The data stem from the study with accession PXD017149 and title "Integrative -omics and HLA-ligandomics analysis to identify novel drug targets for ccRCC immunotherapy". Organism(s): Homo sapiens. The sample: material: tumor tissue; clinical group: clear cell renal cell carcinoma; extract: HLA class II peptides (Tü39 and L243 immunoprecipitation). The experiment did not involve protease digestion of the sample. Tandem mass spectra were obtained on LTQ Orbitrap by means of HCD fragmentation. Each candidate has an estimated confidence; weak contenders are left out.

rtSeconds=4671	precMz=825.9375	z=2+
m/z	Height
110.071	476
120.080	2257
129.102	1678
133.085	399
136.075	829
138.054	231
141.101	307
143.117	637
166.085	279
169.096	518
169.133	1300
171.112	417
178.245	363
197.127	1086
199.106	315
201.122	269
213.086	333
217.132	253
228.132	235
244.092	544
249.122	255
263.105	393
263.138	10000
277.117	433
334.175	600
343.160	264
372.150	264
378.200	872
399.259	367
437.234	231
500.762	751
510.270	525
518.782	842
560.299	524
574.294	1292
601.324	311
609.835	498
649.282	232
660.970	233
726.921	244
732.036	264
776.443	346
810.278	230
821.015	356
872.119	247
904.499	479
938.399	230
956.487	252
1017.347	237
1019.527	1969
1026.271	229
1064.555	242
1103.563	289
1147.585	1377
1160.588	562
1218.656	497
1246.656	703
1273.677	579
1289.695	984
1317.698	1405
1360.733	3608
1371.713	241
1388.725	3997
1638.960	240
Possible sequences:
- FPLRYVQDQVAAPF | almost certain, 99%
Mods: none
Chemical formula: C79H115N19O20
Theoretical neutral mass: 1649.8566 Da
Mass error: +2.3 ppm
Explained intensity: 66%
Backbone bonds with an ion: 8 of 13
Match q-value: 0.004
Protein: Latent-transforming growth factor beta-binding protein 1 (LTBP1, Q14766)
Residues: 330-343
Stretches of unproven order: F1-V6
Annotation: 166.085 is y1 | 263.138 is y2 | 334.175 is y3 | 776.443 is b6 | 904.499 is b7 | 1019.527 is b8 | 510.270 is b8 2+ | 1147.585 is b9 | 574.294 is b9 2+ | 1246.656 is b10 | 1317.698 is b11 | 1388.725 is b12 | 956.487 is y9-H2O | 217.132 is a2 | 1218.656 is a10 | 1289.695 is a11 | 1360.733 is a12 | 141.101 is int AP-CO | 169.096 is int AP | 228.132 is int VQ | 244.092 is int QD | 343.160 is int VQD | 372.150 is int QDQ | 120.080 is Imm-F | 136.075 is Imm-Y
Likely also present: AVFESDVNLKGIPVY (2+, m/z 825.94): 171.112 is b2 | 378.200 is y3 | 649.282 is b6 | 1103.563 is b10 | 1160.588 is b11 | 1273.677 is b12